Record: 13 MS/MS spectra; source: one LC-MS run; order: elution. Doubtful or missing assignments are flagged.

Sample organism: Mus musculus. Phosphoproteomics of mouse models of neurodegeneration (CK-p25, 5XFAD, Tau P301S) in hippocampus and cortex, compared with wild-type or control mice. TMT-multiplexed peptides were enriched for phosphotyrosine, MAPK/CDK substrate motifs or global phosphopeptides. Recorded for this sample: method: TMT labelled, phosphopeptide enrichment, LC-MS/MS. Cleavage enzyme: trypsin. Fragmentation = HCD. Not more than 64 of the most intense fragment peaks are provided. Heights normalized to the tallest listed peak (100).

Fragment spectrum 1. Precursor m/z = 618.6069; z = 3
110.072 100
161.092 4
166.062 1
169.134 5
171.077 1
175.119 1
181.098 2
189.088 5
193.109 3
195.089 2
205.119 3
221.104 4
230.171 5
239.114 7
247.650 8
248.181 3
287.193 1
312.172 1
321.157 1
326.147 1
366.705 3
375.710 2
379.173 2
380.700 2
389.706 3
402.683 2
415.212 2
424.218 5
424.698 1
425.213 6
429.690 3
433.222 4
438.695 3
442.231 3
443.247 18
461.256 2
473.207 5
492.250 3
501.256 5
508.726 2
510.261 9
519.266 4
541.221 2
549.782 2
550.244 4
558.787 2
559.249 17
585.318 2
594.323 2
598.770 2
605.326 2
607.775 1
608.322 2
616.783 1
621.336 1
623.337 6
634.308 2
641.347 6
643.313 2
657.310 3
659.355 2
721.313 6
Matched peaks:
* 205.119 = y2
* 287.193 = b1
* 541.221 = b3
* 438.695 = b6²⁺
* 425.213 = y4-H2O
* 621.336 = y6-H2O
* 443.247 = b3-H3PO4
* 641.347 = b5-H3PO4
* 721.313 = b5-H2O
* 389.706 = b6-H3PO4²⁺
* 429.690 = b6-H2O²⁺
* 473.207 = b7-H3PO4²⁺
* 508.726 = b8-H3PO4²⁺
* 559.249 = b9-H3PO4²⁺
* 607.775 = b10-H3PO4²⁺
* 161.092 = internal TS-CO
* 171.077 = internal TS-H2O
* 189.088 = internal TS
* 221.104 = internal TH-H2O
* 239.114 = internal TH
* 326.147 = internal HTS
* 110.072 = Imm-H
* 230.171 = cleaved tag
Best hit: [TMT6plex]-GSS[Phospho]PTHS[Phospho]ATPVHTSV
ID confidence: 0.25
Runners-up: [TMT6plex]-GSS[Phospho]PTHSAT[Phospho]PVHTSV (prob. 0.15); [TMT6plex]-GSSPT[Phospho]HS[Phospho]ATPVHTSV (prob. 0.15); [TMT6plex]-GSSPT[Phospho]HSAT[Phospho]PVHTSV (prob. 0.10); something unlisted (prob. 0.35)
Same sequence; the site is what is uncertain.

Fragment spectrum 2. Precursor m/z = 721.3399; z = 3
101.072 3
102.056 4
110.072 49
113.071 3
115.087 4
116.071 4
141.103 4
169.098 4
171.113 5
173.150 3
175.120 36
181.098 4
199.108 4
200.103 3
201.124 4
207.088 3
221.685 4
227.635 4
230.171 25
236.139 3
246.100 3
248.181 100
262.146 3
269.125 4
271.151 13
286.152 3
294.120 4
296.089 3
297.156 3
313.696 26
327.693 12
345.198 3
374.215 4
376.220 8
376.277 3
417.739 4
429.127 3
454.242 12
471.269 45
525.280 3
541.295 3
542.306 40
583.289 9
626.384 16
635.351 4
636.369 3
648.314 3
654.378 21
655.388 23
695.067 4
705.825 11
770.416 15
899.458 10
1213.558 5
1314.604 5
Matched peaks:
* 175.120 = y1
* 374.215 = y3
* 471.269 = y4
* 236.139 = y4²⁺
* 542.306 = y5
* 655.388 = y6
* 770.416 = y7
* 899.458 = y8
* 227.635 = b2²⁺
* 541.295 = b3
* 271.151 = b3²⁺
* 654.378 = b4
* 327.693 = b4²⁺
* 376.220 = b5²⁺
* 286.152 = y2-NH3
* 454.242 = y4-NH3
* 525.280 = y5-NH3
* 705.825 = y13-H3PO4²⁺
* 262.146 = b3-H2O²⁺
* 636.369 = b4-H2O
* 417.739 = b6-H3PO4²⁺
* 583.289 = b9-H3PO4²⁺
* 626.384 = a4
* 141.103 = internal AP-CO
* 169.098 = internal AP
* 200.103 = internal AQ
* 201.124 = internal SL
* 297.156 = internal PAQ
* 101.072 = Imm-Q
* 102.056 = Imm-E
* 110.072 = Imm-H
* 230.171 = cleaved tag
Best hit: [TMT6plex]-HSSLPT[Phospho]ESDEDIAPAQR
ID confidence: 0.85
Runners-up: [TMT6plex]-HSSLPTES[Phospho]DEDIAPAQR (prob. 0.15)
Same sequence; the site is what is uncertain.

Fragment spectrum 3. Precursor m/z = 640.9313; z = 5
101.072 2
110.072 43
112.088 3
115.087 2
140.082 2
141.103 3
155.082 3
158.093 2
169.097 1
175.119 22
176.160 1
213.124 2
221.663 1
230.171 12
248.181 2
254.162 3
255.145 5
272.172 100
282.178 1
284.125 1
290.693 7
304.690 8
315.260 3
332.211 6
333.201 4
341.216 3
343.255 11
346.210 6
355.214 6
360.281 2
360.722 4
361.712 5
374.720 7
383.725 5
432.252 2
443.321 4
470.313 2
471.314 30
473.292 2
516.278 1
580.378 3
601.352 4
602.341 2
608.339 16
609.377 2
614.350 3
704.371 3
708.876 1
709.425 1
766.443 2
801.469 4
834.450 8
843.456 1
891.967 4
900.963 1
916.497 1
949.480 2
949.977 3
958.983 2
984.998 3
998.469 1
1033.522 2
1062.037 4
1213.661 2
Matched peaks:
* 175.119 = y1
* 272.172 = y2
* 343.255 = b1
* 471.314 = b2
* 304.690 = b3²⁺
* 709.425 = b4
* 355.214 = b4²⁺
* 766.443 = b5
* 383.725 = b5²⁺
* 432.252 = b6²⁺
* 158.093 = y1-NH3
* 254.162 = y2-H2O
* 255.145 = y2-NH3
* 346.210 = b4-H2O²⁺
* 374.720 = b5-H2O²⁺
* 516.278 = b8-H2O²⁺
* 315.260 = a1
* 443.321 = a2
* 580.378 = a3
* 141.103 = internal PA-CO
* 155.082 = internal GP
* 169.097 = internal PA
* 284.125 = internal PAD
* 473.292 = internal K[TMT6plex]D
* 601.352 = internal QK[TMT6plex]D
* 101.072 = Imm-Q
* 110.072 = Imm-H
* 112.088 = Imm-R-NH3
* 230.171 = cleaved tag
Best hit: [TMT6plex]-LQHTGPADDGATRS[Phospho]PSIDSIQK[TMT6plex]DPR
ID confidence: 0.50
Runners-up: [TMT6plex]-LQHTGPADDGATRSPS[Phospho]IDSIQK[TMT6plex]DPR (prob. 0.15); [TMT6plex]-LQHTGPADDGATRSPSIDS[Phospho]IQK[TMT6plex]DPR (prob. 0.15); [TMT6plex]-LQHTGPADDGAT[Phospho]RSPSIDSIQK[TMT6plex]DPR (prob. 0.10)
Same sequence; the site is what is uncertain.

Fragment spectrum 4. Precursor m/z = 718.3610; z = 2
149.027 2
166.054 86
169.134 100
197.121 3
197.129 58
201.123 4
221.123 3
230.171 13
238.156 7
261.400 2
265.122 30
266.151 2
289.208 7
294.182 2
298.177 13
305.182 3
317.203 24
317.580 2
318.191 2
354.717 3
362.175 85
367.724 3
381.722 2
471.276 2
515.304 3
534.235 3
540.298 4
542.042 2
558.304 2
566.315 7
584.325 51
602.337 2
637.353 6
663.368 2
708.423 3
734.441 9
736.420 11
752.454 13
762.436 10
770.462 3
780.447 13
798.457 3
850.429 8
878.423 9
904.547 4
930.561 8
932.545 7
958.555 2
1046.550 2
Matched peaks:
* 166.054 = y1
* 265.122 = y2
* 362.175 = y3
* 317.203 = b1
* 515.304 = b3
* 878.423 = b6
* 201.123 = y2-CH4SO
* 298.177 = y3-CH4SO
* 584.325 = b4-H3PO4
* 780.447 = b6-H3PO4
* 289.208 = a1
* 850.429 = a6
* 169.134 = internal PV-CO
* 197.129 = internal PV
* 294.182 = internal PVP
* 230.171 = cleaved tag
Best hit: [TMT6plex]-SPTS[Phospho]PVPVPVM[Oxidation]
ID confidence: 0.99

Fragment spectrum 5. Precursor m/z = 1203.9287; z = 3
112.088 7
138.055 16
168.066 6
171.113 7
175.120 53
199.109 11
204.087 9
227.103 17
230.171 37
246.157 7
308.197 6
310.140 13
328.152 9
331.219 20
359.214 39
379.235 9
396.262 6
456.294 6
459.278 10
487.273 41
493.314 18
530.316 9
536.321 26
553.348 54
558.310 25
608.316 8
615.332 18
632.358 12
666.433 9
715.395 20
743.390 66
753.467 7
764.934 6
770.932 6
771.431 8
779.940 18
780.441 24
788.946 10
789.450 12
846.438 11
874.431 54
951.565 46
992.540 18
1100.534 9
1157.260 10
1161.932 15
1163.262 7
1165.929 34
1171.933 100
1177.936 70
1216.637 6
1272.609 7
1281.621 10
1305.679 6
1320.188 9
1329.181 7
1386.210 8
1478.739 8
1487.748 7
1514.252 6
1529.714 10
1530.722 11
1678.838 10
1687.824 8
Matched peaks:
* 175.120 = y1
* 246.157 = y2
* 456.294 = y4
* 553.348 = y5
* 666.433 = y6
* 753.467 = y7
* 951.565 = y9
* 359.214 = b1
* 487.273 = b2
* 558.310 = b3
* 615.332 = b4
* 743.390 = b5
* 874.431 = b6
* 1100.534 = b8
* 1272.609 = b10
* 1529.714 = b13
* 536.321 = y5-NH3
* 779.940 = y15-H3PO4²⁺
* 331.219 = a1
* 459.278 = a2
* 530.316 = a3
* 715.395 = a5
* 846.438 = a6
* 171.113 = internal PT-CO
* 199.109 = internal PT
* 227.103 = internal PE
* 308.197 = internal LPP
* 310.140 = internal PET-H2O
* 328.152 = internal PET
* 379.235 = internal PPLA
* 112.088 = Imm-R-NH3
* 230.171 = cleaved tag
* 780.441 = y15-H3PO4²⁺ isotope
* 1530.722 = b13 isotope
Best hit: [TMT6plex]-EQAGQMPETAAGEPTPEPPRTSS[Phospho]PTSLPPLAR
ID confidence: 0.80
Runners-up: [TMT6plex]-EQAGQMPETAAGEPTPEPPRTS[Phospho]SPTSLPPLAR (prob. 0.10); [TMT6plex]-EQAGQMPETAAGEPTPEPPRT[Phospho]SSPTSLPPLAR (prob. 0.05)
Same sequence; the site is what is uncertain.

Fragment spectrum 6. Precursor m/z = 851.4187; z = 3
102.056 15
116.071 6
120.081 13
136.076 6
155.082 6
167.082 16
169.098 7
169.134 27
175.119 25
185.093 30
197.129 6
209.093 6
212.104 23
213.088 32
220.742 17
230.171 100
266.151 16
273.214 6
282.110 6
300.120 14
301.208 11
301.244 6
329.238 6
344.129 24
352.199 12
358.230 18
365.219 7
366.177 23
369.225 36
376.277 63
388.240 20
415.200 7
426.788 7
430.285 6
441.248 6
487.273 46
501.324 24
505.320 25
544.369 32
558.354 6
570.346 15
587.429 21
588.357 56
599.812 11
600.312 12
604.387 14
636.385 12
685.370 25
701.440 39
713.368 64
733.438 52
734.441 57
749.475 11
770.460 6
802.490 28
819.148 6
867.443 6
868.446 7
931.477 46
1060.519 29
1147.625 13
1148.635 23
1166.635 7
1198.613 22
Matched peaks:
* 376.277 = y1
* 505.320 = y2
* 604.387 = y3
* 701.440 = y4
* 868.446 = y5
* 301.208 = b1
* 388.240 = b2
* 501.324 = b3
* 588.357 = b4
* 931.477 = b7
* 1060.519 = b8
* 770.460 = y5-H3PO4
* 1198.613 = y9-H3PO4
* 599.812 = y9-H3PO4²⁺
* 570.346 = b4-H2O
* 273.214 = a1
* 282.110 = internal PDS-H2O
* 300.120 = internal PDS
* 344.129 = internal PMD
* 102.056 = Imm-E
* 230.171 = cleaved tag
* 600.312 = y9-H3PO4²⁺ isotope
Best hit: [TMT6plex]-ASLSPMDEPVPDSES[Phospho]PVEK[TMT6plex]
ID confidence: 0.98

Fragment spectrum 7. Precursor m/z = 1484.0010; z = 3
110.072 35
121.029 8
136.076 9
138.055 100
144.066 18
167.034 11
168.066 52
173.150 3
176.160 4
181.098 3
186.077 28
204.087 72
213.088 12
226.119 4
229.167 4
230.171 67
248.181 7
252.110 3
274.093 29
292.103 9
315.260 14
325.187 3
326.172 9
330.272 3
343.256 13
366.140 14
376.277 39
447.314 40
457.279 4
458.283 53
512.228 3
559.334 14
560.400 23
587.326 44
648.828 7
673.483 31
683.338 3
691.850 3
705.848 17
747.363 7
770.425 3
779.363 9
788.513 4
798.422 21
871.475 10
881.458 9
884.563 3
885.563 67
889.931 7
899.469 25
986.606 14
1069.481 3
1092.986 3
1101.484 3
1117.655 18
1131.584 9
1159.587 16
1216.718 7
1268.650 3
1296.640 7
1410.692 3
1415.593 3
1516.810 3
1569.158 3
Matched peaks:
* 376.277 = y1
* 447.314 = y2
* 560.400 = y3
* 673.483 = y4
* 788.513 = y5
* 885.563 = y6
* 986.606 = y7
* 1117.655 = y8
* 559.334 = y8²⁺
* 1216.718 = y9
* 343.256 = b1
* 458.283 = b2
* 587.326 = b3
* 798.422 = b5
* 899.469 = b6
* 1159.587 = b8
* 1296.640 = b9
* 648.828 = b9²⁺
* 1410.692 = b10
* 705.848 = b10²⁺
* 779.363 = b11²⁺
* 1101.484 = b17²⁺
* 1569.158 = y26-NH3²⁺
* 881.458 = b6-H2O
* 315.260 = a1
* 770.425 = a5
* 871.475 = a6
* 1268.650 = a9
* 213.088 = internal PD
* 252.110 = internal HN
* 326.172 = internal PDI
* 512.228 = internal PYHN
* 110.072 = Imm-H
* 136.076 = Imm-Y
* 230.171 = cleaved tag
Best hit: [TMT6plex]-IDEPNTPYHNM[Oxidation]IGDDEDAYS[Phospho]DSEGNEVMTPDILAK[TMT6plex]
ID confidence: 0.40
Runners-up: [TMT6plex]-IDEPNTPYHNM[Oxidation]IGDDEDAYSDS[Phospho]EGNEVMTPDILAK[TMT6plex] (prob. 0.35); [TMT6plex]-IDEPNTPYHNM[Oxidation]IGDDEDAY[Phospho]SDSEGNEVMTPDILAK[TMT6plex] (prob. 0.25)
Same sequence; the site is what is uncertain.

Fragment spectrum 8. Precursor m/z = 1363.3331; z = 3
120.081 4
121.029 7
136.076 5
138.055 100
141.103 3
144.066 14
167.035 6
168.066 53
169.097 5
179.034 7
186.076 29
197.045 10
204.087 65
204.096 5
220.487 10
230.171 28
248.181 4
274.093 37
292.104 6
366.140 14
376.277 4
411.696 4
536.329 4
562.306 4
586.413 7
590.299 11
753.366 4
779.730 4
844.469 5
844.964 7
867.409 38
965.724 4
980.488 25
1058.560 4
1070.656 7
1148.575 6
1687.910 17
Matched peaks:
* 376.277 = y1
* 586.413 = y3
* 1070.656 = y8
* 1687.910 = y15
* 844.469 = y15²⁺
* 1058.560 = y19²⁺
* 590.299 = b4
* 753.366 = b5
* 867.409 = b6
* 980.488 = b7
* 1148.575 = b9
* 562.306 = a4
* 120.081 = Imm-F
* 136.076 = Imm-Y
* 230.171 = cleaved tag
* 844.964 = y15²⁺ isotope
Best hit: [TMT6plex]-SGSEYNLPAFM[Oxidation]SLYS[Phospho]PTETPSGSSTTPSSGRPLK[TMT6plex]
ID confidence: 0.60
Runners-up: [TMT6plex]-SGSEYNLPAFM[Oxidation]S[Phospho]LYSPTETPSGSSTTPSSGRPLK[TMT6plex] (prob. 0.15); [TMT6plex]-SGSEYNLPAFM[Oxidation]SLY[Phospho]SPTETPSGSSTTPSSGRPLK[TMT6plex] (prob. 0.05); [TMT6plex]-SGSEYNLPAFM[Oxidation]SLYSPTET[Phospho]PSGSSTTPSSGRPLK[TMT6plex] (prob. 0.05)
Same sequence; the site is what is uncertain.

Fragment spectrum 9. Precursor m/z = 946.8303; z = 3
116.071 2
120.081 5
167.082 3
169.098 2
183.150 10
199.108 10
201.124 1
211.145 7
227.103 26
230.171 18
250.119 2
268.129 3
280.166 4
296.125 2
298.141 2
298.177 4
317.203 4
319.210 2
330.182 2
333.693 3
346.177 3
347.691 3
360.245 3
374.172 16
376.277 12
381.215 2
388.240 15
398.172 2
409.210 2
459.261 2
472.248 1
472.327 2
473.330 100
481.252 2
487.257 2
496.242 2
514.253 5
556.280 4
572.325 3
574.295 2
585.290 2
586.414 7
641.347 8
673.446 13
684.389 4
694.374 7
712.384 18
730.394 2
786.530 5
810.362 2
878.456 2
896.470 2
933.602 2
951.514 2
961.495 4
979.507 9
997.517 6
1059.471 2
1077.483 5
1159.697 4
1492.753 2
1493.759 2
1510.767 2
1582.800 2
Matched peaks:
* 376.277 = y1
* 473.330 = y2
* 586.414 = y3
* 673.446 = y4
* 786.530 = y5
* 933.602 = y6
* 1159.697 = y8
* 317.203 = b1
* 388.240 = b2
* 572.325 = b4
* 730.394 = b6
* 641.347 = b5-H2O
* 712.384 = b6-H2O
* 896.470 = b8-H2O
* 997.517 = b9-H3PO4
* 1077.483 = b9-H2O
* 1510.767 = b14-H3PO4
* 360.245 = a2
* 169.098 = internal AP
* 183.150 = internal PL-CO
* 199.108 = internal PE-CO
* 201.124 = internal LS
* 211.145 = internal PL
* 227.103 = internal PE
* 280.166 = internal PLS-H2O
* 298.141 = internal APE
* 298.177 = internal PLS
* 374.172 = internal PEF
* 487.257 = internal PEFL
* 514.253 = internal PLSTD
* 585.290 = internal PLSTDA
* 120.081 = Imm-F
* 230.171 = cleaved tag
Best hit: [TMT6plex]-SAPSSAPST[Phospho]PLSTDAPEFLSIPK[TMT6plex]
ID confidence: 0.35
Runners-up: [TMT6plex]-SAPSS[Phospho]APSTPLSTDAPEFLSIPK[TMT6plex] (prob. 0.30); [TMT6plex]-SAPSSAPS[Phospho]TPLSTDAPEFLSIPK[TMT6plex] (prob. 0.25)
Same sequence; the site is what is uncertain.

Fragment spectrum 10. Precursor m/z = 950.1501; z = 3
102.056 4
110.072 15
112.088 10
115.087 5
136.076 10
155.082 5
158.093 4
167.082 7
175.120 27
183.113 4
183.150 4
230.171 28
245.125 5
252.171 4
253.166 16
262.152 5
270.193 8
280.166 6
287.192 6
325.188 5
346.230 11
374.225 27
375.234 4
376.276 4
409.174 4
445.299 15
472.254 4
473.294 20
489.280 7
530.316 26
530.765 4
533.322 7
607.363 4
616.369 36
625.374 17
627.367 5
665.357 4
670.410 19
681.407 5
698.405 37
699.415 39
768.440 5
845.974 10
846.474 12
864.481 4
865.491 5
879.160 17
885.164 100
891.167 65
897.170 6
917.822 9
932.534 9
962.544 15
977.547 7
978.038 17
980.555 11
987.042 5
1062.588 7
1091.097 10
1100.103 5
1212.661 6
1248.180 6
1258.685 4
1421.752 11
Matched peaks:
* 175.120 = y1
* 262.152 = y2
* 375.234 = y3
* 489.280 = y4
* 699.415 = y6
* 530.765 = y9²⁺
* 665.357 = y11²⁺
* 287.192 = b1
* 374.225 = b2
* 473.294 = b3
* 530.316 = b4
* 627.367 = b5
* 698.405 = b6
* 158.093 = y1-NH3
* 245.125 = y2-NH3
* 472.254 = y4-NH3
* 681.407 = y6-H2O
* 768.440 = y7-H3PO4
* 865.491 = y8-H3PO4
* 962.544 = y9-H3PO4
* 616.369 = y11-H3PO4²⁺
* 864.481 = b8-H3PO4
* 1421.752 = b13-H3PO4
* 845.974 = b15-H3PO4²⁺
* 346.230 = a2
* 445.299 = a3
* 670.410 = a6
* 155.082 = internal GP
* 270.193 = internal LR
* 325.188 = internal PIN
* 102.056 = Imm-E
* 112.088 = Imm-R-NH3
* 230.171 = cleaved tag
* 846.474 = b15-H3PO4²⁺ isotope
Best hit: [TMT6plex]-GSVGPAPS[Phospho]LSELDLRPPS[Phospho]PINLSR
ID confidence: 0.70
Runners-up: [TMT6plex]-GSVGPAPSLS[Phospho]ELDLRPPS[Phospho]PINLSR (prob. 0.30)
Same sequence; the site is what is uncertain.

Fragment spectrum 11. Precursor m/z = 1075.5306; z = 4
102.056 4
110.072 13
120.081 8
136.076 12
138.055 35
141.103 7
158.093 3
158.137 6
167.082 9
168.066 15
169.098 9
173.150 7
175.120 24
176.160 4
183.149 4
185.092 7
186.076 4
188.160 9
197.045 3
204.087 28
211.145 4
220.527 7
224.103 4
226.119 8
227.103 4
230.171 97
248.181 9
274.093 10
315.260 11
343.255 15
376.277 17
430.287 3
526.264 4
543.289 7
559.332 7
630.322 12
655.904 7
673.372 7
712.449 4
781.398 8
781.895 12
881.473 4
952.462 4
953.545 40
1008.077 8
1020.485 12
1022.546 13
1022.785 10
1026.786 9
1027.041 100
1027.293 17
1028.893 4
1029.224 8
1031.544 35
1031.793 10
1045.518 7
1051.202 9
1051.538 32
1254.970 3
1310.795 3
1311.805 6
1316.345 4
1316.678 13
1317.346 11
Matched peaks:
* 175.120 = y1
* 543.289 = y5
* 630.322 = y6
* 953.545 = y9
* 1310.795 = y10
* 655.904 = y10²⁺
* 712.449 = y11²⁺
* 343.255 = b1
* 430.287 = b2
* 559.332 = b3
* 673.372 = b4
* 158.093 = y1-NH3
* 526.264 = y5-NH3
* 1020.485 = b7-H3PO4
* 315.260 = a1
* 102.056 = Imm-E
* 136.076 = Imm-Y
* 230.171 = cleaved tag
Best hit: [TMT6plex]-ISENYS[Phospho]DK[TMT6plex]S[Phospho]DVENADESSSSILK[TMT6plex]PLISPAAER
ID confidence: 0.15
Runners-up: [TMT6plex]-ISENYS[Phospho]DK[TMT6plex]SDVENADES[Phospho]SSSILK[TMT6plex]PLISPAAER (prob. 0.10); [TMT6plex]-ISENYS[Phospho]DK[TMT6plex]SDVENADESSS[Phospho]SILK[TMT6plex]PLISPAAER (prob. 0.10); [TMT6plex]-ISENYS[Phospho]DK[TMT6plex]SDVENADESS[Phospho]SSILK[TMT6plex]PLISPAAER (prob. 0.10); something unlisted (prob. 0.55)
Same sequence; the site is what is uncertain.

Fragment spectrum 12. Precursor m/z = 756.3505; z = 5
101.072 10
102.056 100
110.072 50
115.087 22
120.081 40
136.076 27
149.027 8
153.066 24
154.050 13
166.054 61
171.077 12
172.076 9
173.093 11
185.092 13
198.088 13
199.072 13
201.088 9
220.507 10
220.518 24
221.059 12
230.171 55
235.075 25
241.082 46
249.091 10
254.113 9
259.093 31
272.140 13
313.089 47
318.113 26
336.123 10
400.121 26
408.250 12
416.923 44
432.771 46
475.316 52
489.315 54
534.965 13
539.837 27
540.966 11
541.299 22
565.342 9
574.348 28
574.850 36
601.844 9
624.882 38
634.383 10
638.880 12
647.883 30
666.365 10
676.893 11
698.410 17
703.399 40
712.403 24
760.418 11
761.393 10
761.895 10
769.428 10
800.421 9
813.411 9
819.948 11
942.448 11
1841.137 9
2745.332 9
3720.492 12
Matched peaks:
* 166.054 = y1
* 313.089 = y2
* 400.121 = y3
* 432.771 = b4²⁺
* 489.315 = b5²⁺
* 539.837 = b6²⁺
* 761.393 = b9²⁺
* 249.091 = y2-CH4SO
* 336.123 = y3-CH4SO
* 574.348 = b7-H3PO4²⁺
* 647.883 = b8-H3PO4²⁺
* 712.403 = b9-H3PO4²⁺
* 769.428 = b10-H3PO4²⁺
* 819.948 = b11-H3PO4²⁺
* 102.056 = Imm-E
* 120.081 = Imm-F
* 136.076 = Imm-Y
* 230.171 = cleaved tag
* 574.850 = b7-H3PO4²⁺ isotope
* 761.895 = b9²⁺ isotope
Best hit: [TMT6plex]-K[TMT6plex]YGGITS[Phospho]FENTAIEVDREIAEEEEESM[Oxidation]M[Oxidation]
ID confidence: 0.85
Runners-up: something unlisted (prob. 0.15)

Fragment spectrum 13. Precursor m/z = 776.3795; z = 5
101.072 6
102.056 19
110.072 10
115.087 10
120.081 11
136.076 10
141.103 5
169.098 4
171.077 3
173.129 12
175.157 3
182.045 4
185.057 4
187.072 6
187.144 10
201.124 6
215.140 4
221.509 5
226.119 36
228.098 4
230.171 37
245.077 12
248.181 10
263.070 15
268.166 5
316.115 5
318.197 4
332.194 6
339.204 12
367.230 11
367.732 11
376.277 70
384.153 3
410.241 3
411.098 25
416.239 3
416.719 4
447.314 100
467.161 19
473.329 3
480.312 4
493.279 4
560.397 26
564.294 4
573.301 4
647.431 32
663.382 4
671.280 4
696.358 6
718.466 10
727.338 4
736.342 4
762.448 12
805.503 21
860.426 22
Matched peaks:
* 376.277 = y1
* 447.314 = y2
* 560.397 = y3
* 647.431 = y4
* 718.466 = y5
* 805.503 = y6
* 367.230 = b1
* 480.312 = b2
* 860.426 = b5
* 663.382 = b4-H3PO4
* 332.194 = b4-H3PO4²⁺
* 762.448 = b5-H3PO4
* 173.129 = internal SI-CO
* 187.072 = internal AD
* 187.144 = internal TL-CO
* 201.124 = internal SI
* 215.140 = internal TL
* 226.119 = internal PQ
* 245.077 = internal DE
* 263.070 = internal DM[Oxidation]
* 316.115 = internal ADE
* 339.204 = internal PQL
* 410.241 = internal PQLA
* 101.072 = Imm-Q
* 102.056 = Imm-E
* 110.072 = Imm-H
* 230.171 = cleaved tag
Best hit: [TMT6plex]-HLS[Phospho]NVSSTGSIDM[Oxidation]VDS[Phospho]PQLATLADEVSASLAK[TMT6plex]
ID confidence: 0.50
Runners-up: [TMT6plex]-HLS[Phospho]NVSS[Phospho]TGSIDM[Oxidation]VDSPQLATLADEVSASLAK[TMT6plex] (prob. 0.10); [TMT6plex]-HLS[Phospho]NVSSTGS[Phospho]IDM[Oxidation]VDSPQLATLADEVSASLAK[TMT6plex] (prob. 0.10); [TMT6plex]-HLS[Phospho]NVSSTGSIDM[Oxidation]VDSPQLAT[Phospho]LADEVSASLAK[TMT6plex] (prob. 0.05); something unlisted (prob. 0.25)
Same sequence; the site is what is uncertain.